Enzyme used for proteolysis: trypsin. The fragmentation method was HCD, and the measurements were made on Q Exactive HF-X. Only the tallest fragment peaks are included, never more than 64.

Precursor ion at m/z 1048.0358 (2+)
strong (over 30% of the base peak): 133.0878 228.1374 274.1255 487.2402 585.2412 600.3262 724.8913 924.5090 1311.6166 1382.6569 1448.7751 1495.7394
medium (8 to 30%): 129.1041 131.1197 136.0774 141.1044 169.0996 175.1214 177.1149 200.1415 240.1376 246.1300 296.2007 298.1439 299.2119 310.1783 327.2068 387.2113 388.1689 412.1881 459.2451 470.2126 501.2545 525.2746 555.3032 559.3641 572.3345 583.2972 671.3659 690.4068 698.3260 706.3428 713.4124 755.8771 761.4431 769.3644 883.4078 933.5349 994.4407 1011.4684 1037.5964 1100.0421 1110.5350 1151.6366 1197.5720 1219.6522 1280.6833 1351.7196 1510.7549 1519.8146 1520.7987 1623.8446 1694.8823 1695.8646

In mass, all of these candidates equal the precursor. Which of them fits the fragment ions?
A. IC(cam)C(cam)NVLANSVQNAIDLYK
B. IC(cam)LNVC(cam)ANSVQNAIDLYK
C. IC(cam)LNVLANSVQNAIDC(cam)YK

C
The counts of b and y ions that match are 4 for A, 6 for B and 17 for C.

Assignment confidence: 99%
Ion assignments: {"y(1)-H2O": 129.1041, "imm(Y)": 136.0774, "a(2)": 246.1300, "b(2)": 274.1255, "y(2)": 310.1783, "internal LNV": 327.2068, "b(3)": 387.2113, "internal C(cam)LN": 388.1689, "y(3)": 470.2126, "internal C(cam)LNV": 487.2402, "b(4)": 501.2545, "b(5)-NH3": 583.2972, "y(4)": 585.2412, "b(5)": 600.3262, "y(5)": 698.3260, "b(6)": 713.4124, "y(6)": 769.3644, "y(7)": 883.4078, "y(8)-NH3": 994.4407, "y(8)": 1011.4684, "y(9)": 1110.5350, "y(10)": 1197.5720, "y(11)": 1311.6166, "y(12)": 1382.6569, "y(13)": 1495.7394}